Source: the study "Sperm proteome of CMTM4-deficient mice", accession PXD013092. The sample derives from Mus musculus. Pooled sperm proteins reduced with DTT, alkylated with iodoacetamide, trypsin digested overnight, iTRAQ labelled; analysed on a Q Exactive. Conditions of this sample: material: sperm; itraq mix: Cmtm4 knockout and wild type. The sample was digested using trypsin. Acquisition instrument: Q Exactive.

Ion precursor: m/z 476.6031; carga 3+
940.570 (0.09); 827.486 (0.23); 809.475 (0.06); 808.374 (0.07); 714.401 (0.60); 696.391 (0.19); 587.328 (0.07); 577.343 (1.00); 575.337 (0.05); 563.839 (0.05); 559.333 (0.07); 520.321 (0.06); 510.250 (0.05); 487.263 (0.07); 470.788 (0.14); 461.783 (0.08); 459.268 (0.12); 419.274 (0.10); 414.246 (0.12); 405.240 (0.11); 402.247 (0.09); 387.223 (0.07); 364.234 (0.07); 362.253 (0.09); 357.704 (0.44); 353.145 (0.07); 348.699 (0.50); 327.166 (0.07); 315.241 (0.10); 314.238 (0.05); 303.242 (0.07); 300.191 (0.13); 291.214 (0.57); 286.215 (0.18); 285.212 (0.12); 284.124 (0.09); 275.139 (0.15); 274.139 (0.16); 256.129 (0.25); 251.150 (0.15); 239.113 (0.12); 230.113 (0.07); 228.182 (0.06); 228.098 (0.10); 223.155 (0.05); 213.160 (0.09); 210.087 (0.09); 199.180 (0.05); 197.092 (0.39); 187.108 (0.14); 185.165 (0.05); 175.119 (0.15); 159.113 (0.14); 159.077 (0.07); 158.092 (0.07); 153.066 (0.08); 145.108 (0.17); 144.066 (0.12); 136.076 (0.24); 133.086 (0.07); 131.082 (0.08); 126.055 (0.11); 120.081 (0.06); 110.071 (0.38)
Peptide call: [Acetyl]-TASSVLLHTGQK[iTRAQ4plex]
ID confidence: very strong, 99%
Modified residues: acetylation on the N-terminus and an iTRAQ 4-plex tag on K12; Molecular formula: C59[13C]3H106N17[15N]O20; Matched intensity: 71%; Observed mass: 1426.787 Da; Residues whose order the peaks leave open: A2-S3, T9-G10
What each peak is:
940.570 (0.09) y7; 827.486 (0.23) y6; 809.475 (0.06) y6-H2O; 808.374 (0.07) n/a; 714.401 (0.60) b7; 696.391 (0.19) b7-H2O; 587.328 (0.07) n/a; 577.343 (1.00) y4; 575.337 (0.05) n/a; 563.839 (0.05) y9^2; 559.333 (0.07) y4-H2O; 520.321 (0.06) y8^2; 510.250 (0.05) n/a; 487.263 (0.07) n/a; 470.788 (0.14) y7^2; 461.783 (0.08) y7-H2O^2; 459.268 (0.12) y3-NH3; 419.274 (0.10) y2; 414.246 (0.12) y6^2; 405.240 (0.11) y6-H2O^2; 402.247 (0.09) y2-NH3; 387.223 (0.07) internal SSVL; 364.234 (0.07) internal LLH; 362.253 (0.09) n/a; 357.704 (0.44) y5^2; 353.145 (0.07) n/a; 348.699 (0.50) y5-H2O^2; 327.166 (0.07) n/a; 315.241 (0.10) n/a; 314.238 (0.05) n/a; 303.242 (0.07) n/a; 300.191 (0.13) internal SVL; 291.214 (0.57) y1; 286.215 (0.18) n/a; 285.212 (0.12) n/a; 284.124 (0.09) b3-H2O; 275.139 (0.15) n/a; 274.139 (0.16) a3; 256.129 (0.25) n/a; 251.150 (0.15) internal LH; 239.113 (0.12) internal HT; 230.113 (0.07) n/a; 228.182 (0.06) n/a; 228.098 (0.10) n/a; 223.155 (0.05) internal LH-CO; 213.160 (0.09) internal VL; 210.087 (0.09) n/a; 199.180 (0.05) n/a; 197.092 (0.39) b2-H2O; 187.108 (0.14) a2; 185.165 (0.05) internal VL-CO; 175.119 (0.15) n/a; 159.113 (0.14) n/a; 159.077 (0.07) internal AS; 158.092 (0.07) n/a; 153.066 (0.08) n/a; 145.108 (0.17) whole tag; 144.066 (0.12) b1; 136.076 (0.24) n/a; 133.086 (0.07) n/a; 131.082 (0.08) internal AS-CO; 126.055 (0.11) n/a; 120.081 (0.06) n/a; 110.071 (0.38) H immonium